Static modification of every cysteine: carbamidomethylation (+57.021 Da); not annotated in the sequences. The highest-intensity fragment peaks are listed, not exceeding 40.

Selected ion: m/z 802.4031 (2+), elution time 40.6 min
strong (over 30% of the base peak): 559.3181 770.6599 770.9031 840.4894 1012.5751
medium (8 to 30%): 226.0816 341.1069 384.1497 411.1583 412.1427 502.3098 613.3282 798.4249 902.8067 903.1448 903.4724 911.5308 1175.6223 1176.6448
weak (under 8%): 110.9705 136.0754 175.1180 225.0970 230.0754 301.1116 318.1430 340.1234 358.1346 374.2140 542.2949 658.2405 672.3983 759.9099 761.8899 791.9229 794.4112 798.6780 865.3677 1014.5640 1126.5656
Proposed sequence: QNDAYTAPALPSSIR (prob. 0.99)
Mass error: -5.3 ppm
Backbone bonds with an ion: 7 of 14
Protein match: Polymerase delta-interacting protein 3 (POLDIP3, Q9BY77)
Location: 232-246
Species: Homo sapiens
Order not fixed by the main ion series: Q1-D3, A4-Y5, P8-A9, P11-I14
Fragment matches: imm. Y at 136.0754, y1 at 175.1180, b2-H2O at 225.0970, b2-NH3 at 226.0816, int ND at 230.0754, int NDA at 301.1116, b3-H2O at 340.1234, b3-NH3 at 341.1069, b3 at 358.1346, b4-H2O at 411.1583, b4-NH3 at 412.1427, y5-NH3 at 542.2949, y5 at 559.3181, y6 at 672.3983, y8 at 840.4894, y9 at 911.5308, y10 at 1012.5751

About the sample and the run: Source organism: Homo sapiens. Fragmentation mode: HCD.